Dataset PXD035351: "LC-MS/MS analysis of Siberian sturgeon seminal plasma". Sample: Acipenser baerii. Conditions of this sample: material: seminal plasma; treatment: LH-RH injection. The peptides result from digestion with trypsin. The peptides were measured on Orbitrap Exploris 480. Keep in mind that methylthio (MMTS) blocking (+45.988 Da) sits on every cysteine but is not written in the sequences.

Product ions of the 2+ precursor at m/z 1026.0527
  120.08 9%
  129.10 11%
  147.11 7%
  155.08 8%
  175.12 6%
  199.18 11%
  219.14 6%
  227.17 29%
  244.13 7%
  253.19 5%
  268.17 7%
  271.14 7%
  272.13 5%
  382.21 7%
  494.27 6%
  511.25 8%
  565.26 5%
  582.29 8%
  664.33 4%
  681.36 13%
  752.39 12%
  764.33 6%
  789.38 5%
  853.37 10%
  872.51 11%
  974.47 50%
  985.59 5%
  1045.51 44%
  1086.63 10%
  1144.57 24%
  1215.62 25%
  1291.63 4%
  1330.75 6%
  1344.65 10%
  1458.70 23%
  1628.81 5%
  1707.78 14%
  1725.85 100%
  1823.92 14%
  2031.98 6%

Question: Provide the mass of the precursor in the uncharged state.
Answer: The m/z less the proton mass (1.00728), all multiplied by 2, is 2050.091 Da.

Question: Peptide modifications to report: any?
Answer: No, none to report.

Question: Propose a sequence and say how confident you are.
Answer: ILVPGINEAVAPLTEEEEK, 99%

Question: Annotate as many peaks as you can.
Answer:
y1	147.11
PG internal	155.08
b2	227.17
PGI internal	268.17
PGIN internal	382.21
PGINE internal	511.25
PGINEA internal	582.29
y6	764.33
y8	974.47
y9	1045.51
y10	1144.57
y11	1215.62
y12	1344.65
y13	1458.70
y15	1628.81
y16	1725.85

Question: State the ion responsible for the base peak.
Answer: m/z 1725.85 is identified as y16, representing the last 16 residues (PGINEAVAPLTEEEEK), charge 1+.

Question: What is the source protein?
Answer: Beta-Ala-His dipeptidase (EOD39_5333, A0A444UEL7, Acipenser ruthenus), residues 259 to 277 (not unique: other genes encoding it, 1).